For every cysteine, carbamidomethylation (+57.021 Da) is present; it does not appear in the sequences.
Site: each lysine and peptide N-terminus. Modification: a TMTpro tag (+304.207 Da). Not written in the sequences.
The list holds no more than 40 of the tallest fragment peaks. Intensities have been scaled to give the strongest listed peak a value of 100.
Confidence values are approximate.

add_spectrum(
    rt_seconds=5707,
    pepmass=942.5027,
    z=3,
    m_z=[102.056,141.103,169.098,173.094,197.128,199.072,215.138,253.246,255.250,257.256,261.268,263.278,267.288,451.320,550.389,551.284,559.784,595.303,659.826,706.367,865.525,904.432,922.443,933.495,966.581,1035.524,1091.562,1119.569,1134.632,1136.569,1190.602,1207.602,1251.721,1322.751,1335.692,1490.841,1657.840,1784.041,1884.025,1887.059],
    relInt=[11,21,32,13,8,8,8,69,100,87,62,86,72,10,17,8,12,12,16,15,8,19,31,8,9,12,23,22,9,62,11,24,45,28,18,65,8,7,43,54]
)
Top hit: GSEAGSELTAQPAAPSTTSEVVK
Confidence: near certain
Mods: only the fixed ones
Elemental formula: C108[13C]14H203N27[15N]4O44
Calculated mass: 2824.4951 Da
Matched intensity: 37%
Backbone bonds with an ion: 12 of 22
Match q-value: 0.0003
From protein: Membrane-associated phosphatidylinositol transfer protein 1 (Pitpnm1, G3I3Z0)
Protein positions: 805-827
Protein's organism: Cricetulus griseus
Precursor neutral mass: 2824.486 Da
Order not shown by the fragments: G1-G5, S6-E7, P12-A13, P15-T17, S19-V21
Fragment matches: 102.056 immonium E, 451.320 y1, 550.389 y2, 706.367 b5, 865.525 y5, 904.432 b7-H2O, 922.443 b7, 966.581 y6, 1035.524 b8, 1136.569 b9, 1207.602 b10, 1251.721 y9, 1322.751 y10, 1335.692 b11, 1490.841 y12, 1887.059 y16-NH3

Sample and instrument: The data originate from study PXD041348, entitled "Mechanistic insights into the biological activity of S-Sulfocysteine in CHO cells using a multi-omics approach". The sample was prepared from Cricetulus griseus. Conditions of this sample: run type: fraction series; strain: CHO-K1 GS; material: cells; extract: tryptic peptides, high pH reversed-phase fraction; fraction: fraction 2. Proteins were proteolysed with trypsin. Mass spectrometer: timsTOF Pro.